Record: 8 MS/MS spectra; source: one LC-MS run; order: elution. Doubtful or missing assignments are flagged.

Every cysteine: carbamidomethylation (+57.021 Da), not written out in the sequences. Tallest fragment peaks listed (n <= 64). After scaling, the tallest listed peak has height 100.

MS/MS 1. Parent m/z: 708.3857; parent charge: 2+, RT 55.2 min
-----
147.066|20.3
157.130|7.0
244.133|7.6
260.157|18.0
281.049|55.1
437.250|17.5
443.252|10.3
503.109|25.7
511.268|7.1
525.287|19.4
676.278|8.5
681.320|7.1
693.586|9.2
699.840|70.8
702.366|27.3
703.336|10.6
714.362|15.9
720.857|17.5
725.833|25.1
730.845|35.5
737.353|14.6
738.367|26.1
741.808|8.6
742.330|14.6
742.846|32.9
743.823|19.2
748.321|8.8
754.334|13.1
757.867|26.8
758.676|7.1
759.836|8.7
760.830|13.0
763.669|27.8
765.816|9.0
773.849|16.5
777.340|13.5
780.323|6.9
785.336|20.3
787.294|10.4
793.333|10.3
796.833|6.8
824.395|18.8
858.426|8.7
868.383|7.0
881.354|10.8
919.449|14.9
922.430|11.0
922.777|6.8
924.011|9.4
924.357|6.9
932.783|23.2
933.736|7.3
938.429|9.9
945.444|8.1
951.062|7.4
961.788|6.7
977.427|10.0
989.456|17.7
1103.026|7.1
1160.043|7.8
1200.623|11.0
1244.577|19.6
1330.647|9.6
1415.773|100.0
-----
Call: EIDVSGSVIGIAQK (prob. 60%)
Measured neutral mass: 1414.757 Da
Assigned peaks:
precursor 1415.773

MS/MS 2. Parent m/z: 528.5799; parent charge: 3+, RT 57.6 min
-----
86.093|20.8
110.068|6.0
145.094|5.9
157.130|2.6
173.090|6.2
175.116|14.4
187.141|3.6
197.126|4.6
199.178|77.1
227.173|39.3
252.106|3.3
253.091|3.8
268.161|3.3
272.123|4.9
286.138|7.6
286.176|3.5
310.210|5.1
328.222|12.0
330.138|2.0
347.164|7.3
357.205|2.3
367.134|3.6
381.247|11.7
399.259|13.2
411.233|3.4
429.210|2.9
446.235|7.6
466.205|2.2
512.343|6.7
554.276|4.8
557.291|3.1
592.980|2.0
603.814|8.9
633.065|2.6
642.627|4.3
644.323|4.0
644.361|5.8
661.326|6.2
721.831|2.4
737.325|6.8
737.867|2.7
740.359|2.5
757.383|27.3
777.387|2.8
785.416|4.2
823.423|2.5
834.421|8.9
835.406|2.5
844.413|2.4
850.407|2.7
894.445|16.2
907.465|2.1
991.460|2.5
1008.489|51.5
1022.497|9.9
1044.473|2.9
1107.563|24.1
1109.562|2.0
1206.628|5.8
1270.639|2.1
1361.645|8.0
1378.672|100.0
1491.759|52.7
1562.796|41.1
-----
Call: AASWDMHPLDGLDR (prob. 60%)
Measured neutral mass: 1582.718 Da
Assigned peaks:
y1 175.116
y7 785.416
b9-H2O 991.460

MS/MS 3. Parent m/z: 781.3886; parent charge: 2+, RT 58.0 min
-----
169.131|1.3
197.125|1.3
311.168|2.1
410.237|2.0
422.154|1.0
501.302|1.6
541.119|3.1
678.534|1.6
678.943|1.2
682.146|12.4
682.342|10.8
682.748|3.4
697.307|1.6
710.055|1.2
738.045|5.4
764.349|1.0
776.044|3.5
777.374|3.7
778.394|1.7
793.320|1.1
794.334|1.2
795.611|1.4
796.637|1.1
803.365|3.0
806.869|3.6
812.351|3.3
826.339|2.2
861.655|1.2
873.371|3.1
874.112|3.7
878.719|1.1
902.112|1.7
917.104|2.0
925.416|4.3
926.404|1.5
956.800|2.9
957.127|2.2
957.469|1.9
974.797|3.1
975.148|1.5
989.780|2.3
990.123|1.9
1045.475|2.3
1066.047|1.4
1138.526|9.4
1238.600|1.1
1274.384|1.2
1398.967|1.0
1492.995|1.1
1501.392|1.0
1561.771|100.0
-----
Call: NIPVNVVECDFAGK (prob. 90%)
Calculated mass: 1560.7606 Da
Backbone bonds with an ion: 4 of 13
Measured neutral mass: 1560.763 Da
Assigned peaks:
y6 697.307
y7 826.339
y8 925.416
y10 1138.526
precursor 1561.771

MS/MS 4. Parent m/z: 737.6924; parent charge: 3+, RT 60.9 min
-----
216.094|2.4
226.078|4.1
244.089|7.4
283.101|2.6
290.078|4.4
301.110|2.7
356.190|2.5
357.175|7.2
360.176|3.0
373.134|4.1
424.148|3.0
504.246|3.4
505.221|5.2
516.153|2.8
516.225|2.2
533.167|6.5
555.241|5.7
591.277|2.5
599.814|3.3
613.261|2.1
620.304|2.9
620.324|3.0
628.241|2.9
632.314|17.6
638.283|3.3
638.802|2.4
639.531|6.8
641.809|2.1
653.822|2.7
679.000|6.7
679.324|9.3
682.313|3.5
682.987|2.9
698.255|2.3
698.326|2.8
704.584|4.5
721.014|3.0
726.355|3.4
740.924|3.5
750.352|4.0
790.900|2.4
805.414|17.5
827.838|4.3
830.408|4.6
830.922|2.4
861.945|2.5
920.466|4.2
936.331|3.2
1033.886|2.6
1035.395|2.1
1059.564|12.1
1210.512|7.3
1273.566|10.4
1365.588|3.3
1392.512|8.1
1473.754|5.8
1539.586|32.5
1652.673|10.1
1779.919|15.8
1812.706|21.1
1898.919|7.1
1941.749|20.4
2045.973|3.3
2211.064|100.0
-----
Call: EGNMGIGIDQHPFNNIDLAR (prob. 90%)
Calculated mass: 2210.0539 Da
Backbone bonds with an ion: 5 of 19
Measured neutral mass: 2210.055 Da
Assigned peaks:
b3-H2O 283.101
b3 301.110
y14++ 805.414
y15++ 861.945
y9 1059.564
y16 1779.919
precursor 2211.064

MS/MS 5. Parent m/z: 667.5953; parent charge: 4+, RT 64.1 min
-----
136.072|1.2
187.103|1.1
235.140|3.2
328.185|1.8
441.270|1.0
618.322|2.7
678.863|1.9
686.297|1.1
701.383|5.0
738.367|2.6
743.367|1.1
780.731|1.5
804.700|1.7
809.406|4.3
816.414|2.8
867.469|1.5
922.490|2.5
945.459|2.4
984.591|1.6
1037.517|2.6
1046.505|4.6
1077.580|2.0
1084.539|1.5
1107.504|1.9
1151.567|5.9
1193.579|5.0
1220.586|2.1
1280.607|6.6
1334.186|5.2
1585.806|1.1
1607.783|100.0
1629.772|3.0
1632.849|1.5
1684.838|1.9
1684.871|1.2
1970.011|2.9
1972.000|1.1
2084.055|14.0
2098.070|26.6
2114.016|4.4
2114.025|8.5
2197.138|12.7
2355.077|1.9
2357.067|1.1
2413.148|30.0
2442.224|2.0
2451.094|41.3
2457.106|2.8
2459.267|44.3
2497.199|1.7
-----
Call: DVIIIPGTHTDTLDHASSLLNYGSK (prob. 60%)
Measured neutral mass: 2666.352 Da
Assigned peaks:
b3 328.185
b4 441.270
y22+++ 780.731
precursor++ 1334.186
y20 2114.016
b21-NH3 2197.138

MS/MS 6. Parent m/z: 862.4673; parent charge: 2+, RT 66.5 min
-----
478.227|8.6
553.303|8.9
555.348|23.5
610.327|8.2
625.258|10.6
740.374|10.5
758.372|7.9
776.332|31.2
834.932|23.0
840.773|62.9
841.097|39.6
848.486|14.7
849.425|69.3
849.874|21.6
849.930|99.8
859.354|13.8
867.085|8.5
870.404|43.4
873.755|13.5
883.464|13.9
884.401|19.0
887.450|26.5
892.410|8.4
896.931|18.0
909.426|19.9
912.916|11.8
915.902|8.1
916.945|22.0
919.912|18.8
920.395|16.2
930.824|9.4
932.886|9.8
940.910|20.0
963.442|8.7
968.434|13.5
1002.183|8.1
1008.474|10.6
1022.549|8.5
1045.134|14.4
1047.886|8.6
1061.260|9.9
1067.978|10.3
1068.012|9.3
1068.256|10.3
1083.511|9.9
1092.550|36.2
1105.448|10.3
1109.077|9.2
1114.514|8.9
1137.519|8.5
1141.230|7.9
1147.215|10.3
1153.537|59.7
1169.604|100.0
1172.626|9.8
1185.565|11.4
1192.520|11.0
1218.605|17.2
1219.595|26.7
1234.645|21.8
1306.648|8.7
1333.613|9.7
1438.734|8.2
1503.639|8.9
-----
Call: ALISAVPSLNPDWVNK (prob. 60%)
Measured neutral mass: 1722.920 Da
Assigned peaks:
b6 555.348
y6-H2O 740.374
y6 758.372
y10 1169.604

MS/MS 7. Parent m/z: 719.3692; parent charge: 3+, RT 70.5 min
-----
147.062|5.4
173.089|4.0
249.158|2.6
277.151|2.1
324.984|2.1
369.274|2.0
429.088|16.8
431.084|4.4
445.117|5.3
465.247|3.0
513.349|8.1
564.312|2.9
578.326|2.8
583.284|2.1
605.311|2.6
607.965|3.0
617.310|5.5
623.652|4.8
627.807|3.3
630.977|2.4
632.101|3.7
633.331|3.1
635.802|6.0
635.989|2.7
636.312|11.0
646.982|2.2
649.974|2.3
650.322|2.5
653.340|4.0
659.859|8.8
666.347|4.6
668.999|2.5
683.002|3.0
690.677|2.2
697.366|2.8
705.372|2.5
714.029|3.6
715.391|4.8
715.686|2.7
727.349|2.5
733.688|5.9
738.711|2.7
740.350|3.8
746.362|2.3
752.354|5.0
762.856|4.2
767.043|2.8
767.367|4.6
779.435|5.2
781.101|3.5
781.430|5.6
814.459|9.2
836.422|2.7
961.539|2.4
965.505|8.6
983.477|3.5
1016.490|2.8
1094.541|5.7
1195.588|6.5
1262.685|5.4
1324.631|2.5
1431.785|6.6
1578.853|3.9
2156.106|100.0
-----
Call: IHPPNGVVFTEDAINYLEK (prob. 90%)
Calculated mass: 2155.0950 Da
Backbone bonds with an ion: 8 of 18
Measured neutral mass: 2155.086 Da
Assigned peaks:
y17+++ 635.989
y5 666.347
b7 715.391
y6 779.435
b8 814.459
y8 965.505
y9 1094.541
y10 1195.588
precursor 2156.106

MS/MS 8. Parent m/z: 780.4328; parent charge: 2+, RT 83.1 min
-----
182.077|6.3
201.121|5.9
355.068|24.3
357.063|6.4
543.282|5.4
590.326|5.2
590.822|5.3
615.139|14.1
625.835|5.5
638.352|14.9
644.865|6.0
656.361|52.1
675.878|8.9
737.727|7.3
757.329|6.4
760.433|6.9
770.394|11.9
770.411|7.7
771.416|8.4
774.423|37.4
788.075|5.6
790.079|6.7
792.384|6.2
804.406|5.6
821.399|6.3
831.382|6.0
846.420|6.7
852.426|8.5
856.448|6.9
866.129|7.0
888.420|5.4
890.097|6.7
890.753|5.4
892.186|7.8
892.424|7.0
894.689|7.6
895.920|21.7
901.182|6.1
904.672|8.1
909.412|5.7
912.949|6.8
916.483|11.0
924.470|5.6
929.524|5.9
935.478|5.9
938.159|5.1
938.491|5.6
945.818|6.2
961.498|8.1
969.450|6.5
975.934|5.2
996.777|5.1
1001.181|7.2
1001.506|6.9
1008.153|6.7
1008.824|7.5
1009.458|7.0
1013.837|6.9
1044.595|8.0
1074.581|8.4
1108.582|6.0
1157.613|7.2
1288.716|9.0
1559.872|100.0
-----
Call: GPVYVVLETLNDLK (prob. 60%)
Measured neutral mass: 1558.851 Da
Assigned peaks:
y11-H2O++ 644.865
y9 1044.595
y11-H2O 1288.716
precursor 1559.872

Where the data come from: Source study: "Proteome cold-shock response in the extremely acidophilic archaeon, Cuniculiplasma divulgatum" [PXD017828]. Sample from Cuniculiplasma divulgatum. Conditions of this sample: strain: S5 (JCM 30642T); material: cells; medium: modified DSMZ medium 88. Proteins were digested with trypsin.